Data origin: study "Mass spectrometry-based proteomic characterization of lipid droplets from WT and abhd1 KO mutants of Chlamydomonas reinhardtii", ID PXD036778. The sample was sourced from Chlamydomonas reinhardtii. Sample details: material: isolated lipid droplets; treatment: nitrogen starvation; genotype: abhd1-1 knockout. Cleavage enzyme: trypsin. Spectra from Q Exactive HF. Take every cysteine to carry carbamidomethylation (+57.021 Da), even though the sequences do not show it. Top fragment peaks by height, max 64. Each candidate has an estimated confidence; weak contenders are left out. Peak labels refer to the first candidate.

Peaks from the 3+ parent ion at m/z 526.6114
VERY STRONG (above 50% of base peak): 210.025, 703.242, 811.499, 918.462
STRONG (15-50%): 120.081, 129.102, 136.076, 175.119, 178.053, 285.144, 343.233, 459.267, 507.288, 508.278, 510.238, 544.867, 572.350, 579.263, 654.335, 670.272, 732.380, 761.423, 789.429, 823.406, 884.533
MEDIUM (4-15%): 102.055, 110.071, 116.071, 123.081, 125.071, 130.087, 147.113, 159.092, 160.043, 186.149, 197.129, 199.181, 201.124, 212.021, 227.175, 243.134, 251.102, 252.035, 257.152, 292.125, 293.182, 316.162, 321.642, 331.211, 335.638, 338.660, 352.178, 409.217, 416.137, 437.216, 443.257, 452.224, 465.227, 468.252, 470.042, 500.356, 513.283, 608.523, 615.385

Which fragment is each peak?
mz,ion
175.119,y(1) +R
500.356,y(4) +LLV
615.385,y(5) +D
811.499,y(7) +PV
510.238,b(4)
670.272,b(5) +C
335.638,b(5)^2
110.071,Imm-H

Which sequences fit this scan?
TRHDCPPVDLLVR
Confidence: near certain
Other candidates: none found